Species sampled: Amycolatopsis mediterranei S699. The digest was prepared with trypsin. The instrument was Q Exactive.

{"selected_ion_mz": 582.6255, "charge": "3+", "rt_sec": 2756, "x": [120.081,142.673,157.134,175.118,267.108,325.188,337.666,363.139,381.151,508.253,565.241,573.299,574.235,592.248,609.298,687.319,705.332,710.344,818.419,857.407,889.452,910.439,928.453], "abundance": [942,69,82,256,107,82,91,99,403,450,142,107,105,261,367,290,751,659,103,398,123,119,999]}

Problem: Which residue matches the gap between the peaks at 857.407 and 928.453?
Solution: Subtraction gives 71.046, which matches the residue mass of alanine (A) (71.037).

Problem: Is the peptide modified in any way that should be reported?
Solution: No, none to report.

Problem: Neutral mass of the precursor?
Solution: Computed: 1744.855 Da. Method: (m/z − 1.00728) × 3.

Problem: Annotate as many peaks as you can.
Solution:
175.12 y1
508.25 y4
609.30 y5
710.34 y6
857.41 y7
928.45 y8
267.11 b2
381.15 b3
592.25 b5
705.33 b6
818.42 b7
889.45 b8
910.44 y8-H2O
363.14 b3-H2O
574.24 b5-H2O
687.32 b6-H2O
325.19 int. PNL
120.08 immonium F

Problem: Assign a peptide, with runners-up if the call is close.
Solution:
#1 EHNPNLIAFTTGFER - very strong, 99%

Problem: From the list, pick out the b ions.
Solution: b2, b3, b5, b6, b7 and b8.

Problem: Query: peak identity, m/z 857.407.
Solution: The peak at m/z 857.407 is y7: the last 7 residues (FTTGFER), charge 1+.

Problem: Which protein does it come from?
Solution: asparagine synthase (glutamine-hydrolyzing) (RAM_11165, A0A9R0U7K8), residues 292 to 306.